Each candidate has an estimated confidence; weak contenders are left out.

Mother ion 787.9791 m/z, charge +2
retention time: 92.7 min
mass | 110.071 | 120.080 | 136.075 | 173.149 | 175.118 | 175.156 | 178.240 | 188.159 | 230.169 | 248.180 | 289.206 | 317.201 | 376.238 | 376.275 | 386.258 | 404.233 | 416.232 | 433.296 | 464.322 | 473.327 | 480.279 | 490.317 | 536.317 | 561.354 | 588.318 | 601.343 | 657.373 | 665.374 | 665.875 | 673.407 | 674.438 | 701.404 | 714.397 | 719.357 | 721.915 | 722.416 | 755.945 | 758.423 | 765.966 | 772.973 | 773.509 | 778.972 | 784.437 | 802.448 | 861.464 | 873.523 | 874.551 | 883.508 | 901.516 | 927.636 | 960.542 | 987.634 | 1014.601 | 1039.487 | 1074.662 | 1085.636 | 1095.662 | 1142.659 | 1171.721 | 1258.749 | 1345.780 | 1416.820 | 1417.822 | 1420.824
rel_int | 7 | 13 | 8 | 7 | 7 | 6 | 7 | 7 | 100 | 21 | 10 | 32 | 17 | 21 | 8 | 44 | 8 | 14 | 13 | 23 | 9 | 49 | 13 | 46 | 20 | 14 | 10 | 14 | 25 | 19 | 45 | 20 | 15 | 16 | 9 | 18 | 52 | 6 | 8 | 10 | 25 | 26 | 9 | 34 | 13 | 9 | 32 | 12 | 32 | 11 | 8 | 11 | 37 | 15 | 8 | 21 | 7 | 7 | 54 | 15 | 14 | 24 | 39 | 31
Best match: (tmt)-SSPSLTVLAGGK(tmt)
Conf.: near certain
Not ruled out: n/a
PTMs: a TMT 6/10/11-plex tag on the N-terminus and a TMT 6/10/11-plex tag on K12
Share of listed intensity explained: 60%
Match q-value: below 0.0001
Precursor neutral mass: 1573.944 Da
Order not fixed by the main ion series: none
Annotated peaks: whole tag (230.169) | a1 (289.206) | b1 (317.201) | a2 (376.238) | y1 (376.275) | b2 (404.233) | y2 (433.296) | y3 (490.317) | y4 (561.354) | b4 (588.318) | a5 (673.407) | y5 (674.438) | b5 (701.404) | y6 (773.509) | precursor-H2O(2+) (778.972) | b6-H2O (784.437) | b6 (802.448) | a7 (873.523) | y7 (874.551) | b7-H2O (883.508) | b7 (901.516) | y8 (987.634) | b8 (1014.601) | y9 (1074.662) | b9 (1085.636) | b10 (1142.659) | y10 (1171.721) | y11 (1258.749)

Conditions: Sample from Felis catus. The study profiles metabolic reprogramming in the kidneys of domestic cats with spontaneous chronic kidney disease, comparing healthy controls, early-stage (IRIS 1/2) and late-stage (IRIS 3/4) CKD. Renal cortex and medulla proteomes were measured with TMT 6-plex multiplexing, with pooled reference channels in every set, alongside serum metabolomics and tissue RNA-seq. Digestion: trypsin. Source instrument: Orbitrap Fusion Lumos.